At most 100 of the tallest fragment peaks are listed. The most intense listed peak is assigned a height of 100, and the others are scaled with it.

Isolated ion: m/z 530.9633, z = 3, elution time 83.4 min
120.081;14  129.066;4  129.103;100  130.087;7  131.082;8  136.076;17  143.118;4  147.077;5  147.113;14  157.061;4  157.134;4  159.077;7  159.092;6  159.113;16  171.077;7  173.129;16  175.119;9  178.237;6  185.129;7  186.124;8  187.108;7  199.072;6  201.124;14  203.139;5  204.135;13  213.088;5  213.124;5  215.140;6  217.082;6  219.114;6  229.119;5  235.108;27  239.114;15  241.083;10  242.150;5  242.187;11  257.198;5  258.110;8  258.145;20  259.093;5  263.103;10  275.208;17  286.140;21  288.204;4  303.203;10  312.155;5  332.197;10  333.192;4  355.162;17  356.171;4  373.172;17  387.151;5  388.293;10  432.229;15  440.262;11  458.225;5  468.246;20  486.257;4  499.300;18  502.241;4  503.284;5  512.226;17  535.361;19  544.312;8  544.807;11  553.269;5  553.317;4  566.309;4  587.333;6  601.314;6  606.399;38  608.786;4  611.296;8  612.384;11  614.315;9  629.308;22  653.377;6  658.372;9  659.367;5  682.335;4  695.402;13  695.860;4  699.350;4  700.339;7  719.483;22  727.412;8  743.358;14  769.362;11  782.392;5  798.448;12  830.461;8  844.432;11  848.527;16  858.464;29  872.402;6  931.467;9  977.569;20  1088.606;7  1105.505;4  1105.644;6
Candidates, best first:
* (cam)-VESLQEEIAFLKK: 0.70
Observed mass: 1589.868 Da
Matched peaks: 120.081 = F immonium, 129.103 = a(1), 130.087 = y(1)-NH3, 147.113 = y(1), 157.134 = internal IA-CO, 173.129 = internal SL-CO, 185.129 = internal IA, 199.072 = internal ES-H2O, 201.124 = internal SL, 217.082 = internal ES, 219.114 = internal AF, 241.083 = internal EE-H2O, 242.150 = internal LQ, 242.187 = internal LK, 257.198 = y(2)-H2O, 258.110 = internal QE, 258.145 = a(2), 259.093 = internal EE, 275.208 = y(2), 286.140 = b(2), 332.197 = internal IAF, 355.162 = b(3)-H2O, 373.172 = b(3), 387.151 = internal QEE, 388.293 = y(3), 458.225 = internal ESLQ, 468.246 = b(4)-H2O, 486.257 = b(4), 535.361 = y(4), 544.312 = y(9)-H2O++, 544.807 = y(9)-NH3++, 553.317 = y(9)++, 606.399 = y(5), 614.315 = b(5), 653.377 = y(11)++, 719.483 = y(6), 743.358 = b(6), 848.527 = y(7), 872.402 = b(7), 977.569 = y(8), 1088.606 = y(9)-NH3

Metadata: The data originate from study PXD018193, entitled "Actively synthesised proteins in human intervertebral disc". The sample was prepared from Homo sapiens. Sample details: material: nucleus pulposus; clinical group: adolescent idiopathic scoliosis (young, non-degenerated); treatment: ex vivo explant culture with heavy arginine and lysine in hypoxia (1% oxygen); time: 7 days; medium: arginine- and lysine-free alpha-MEM with 10% dialysed FBS, Arg6 and Lys4. For digestion, trypsin was used. Fragment spectra were generated by HCD and measured on Orbitrap Fusion Lumos.